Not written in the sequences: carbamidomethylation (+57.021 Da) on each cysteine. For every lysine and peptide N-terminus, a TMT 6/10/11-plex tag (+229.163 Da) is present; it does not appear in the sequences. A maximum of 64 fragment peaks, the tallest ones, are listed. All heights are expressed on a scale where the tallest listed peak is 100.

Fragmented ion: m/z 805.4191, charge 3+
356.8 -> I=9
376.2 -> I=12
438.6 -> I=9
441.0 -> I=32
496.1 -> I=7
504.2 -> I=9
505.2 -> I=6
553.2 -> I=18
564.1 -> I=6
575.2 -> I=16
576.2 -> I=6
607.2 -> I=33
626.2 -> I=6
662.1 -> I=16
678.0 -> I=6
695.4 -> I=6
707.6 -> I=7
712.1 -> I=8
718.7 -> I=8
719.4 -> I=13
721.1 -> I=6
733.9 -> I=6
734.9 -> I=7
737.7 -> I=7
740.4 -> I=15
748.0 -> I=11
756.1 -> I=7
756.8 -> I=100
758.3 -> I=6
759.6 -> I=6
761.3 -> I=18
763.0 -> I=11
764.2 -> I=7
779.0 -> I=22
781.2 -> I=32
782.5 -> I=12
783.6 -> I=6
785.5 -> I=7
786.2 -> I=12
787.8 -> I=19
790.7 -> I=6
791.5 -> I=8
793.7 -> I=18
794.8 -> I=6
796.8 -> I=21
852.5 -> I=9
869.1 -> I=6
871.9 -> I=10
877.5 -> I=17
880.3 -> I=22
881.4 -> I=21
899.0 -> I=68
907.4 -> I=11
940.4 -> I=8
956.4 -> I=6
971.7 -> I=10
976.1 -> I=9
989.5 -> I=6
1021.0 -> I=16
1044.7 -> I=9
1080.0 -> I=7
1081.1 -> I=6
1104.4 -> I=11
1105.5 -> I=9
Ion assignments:
* 376.2 = y1 +K
* 504.2 = y2 +Q
* 575.2 = y3 +A
* 356.8 = y4^2+ +H
* 880.3 = y6 +PA
* 441.0 = y6^2+
* 607.2 = y9^2+ +FGQ
* 721.1 = y11^2+ +LD
* 662.1 = b4
* 564.1 = b4-H3PO4
* 438.6 = b8-H3PO4^2+
* 989.5 = b9-H3PO4
* 1104.4 = b10-H3PO4
* 626.2 = b11-H3PO4^2+
* 718.7 = b13-H3PO4^2+
* 576.2 = y3 isotope
* 1105.5 = b10-H3PO4 isotope
Peptide call: HAGS(ph)AGALLDFGQPAHAQK
Probability: 99%
Formula: C98[13C]8H167N28[15N]2O32P | Calculated monoisotopic mass: 2413.2309 Da | Matched intensity: 25% | Bonds covered: 8 of 18 | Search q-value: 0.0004 | Protein: Pleckstrin homology domain-containing family G member 3 (Plekhg3, Q4VAC9) | Taxon: Mus musculus

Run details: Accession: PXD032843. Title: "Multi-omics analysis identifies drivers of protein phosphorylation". Sample organism: Mus musculus. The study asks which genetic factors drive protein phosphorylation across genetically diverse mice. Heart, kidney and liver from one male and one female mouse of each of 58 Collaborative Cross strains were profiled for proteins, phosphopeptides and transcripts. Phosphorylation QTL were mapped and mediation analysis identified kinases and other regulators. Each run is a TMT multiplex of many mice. Recorded for this sample: strain: Collaborative Cross strains (mixed in multiplex); material: liver; treatment: fasted 6 hours; extract: Fe-NTA phosphopeptide enrichment; multiplexed samples: male and female mice of 58 Collaborative Cross strains plus pooled reference. enzyme=trypsin. The fragments were produced by CID. Fragment m/z values are accurate only to about 0.5.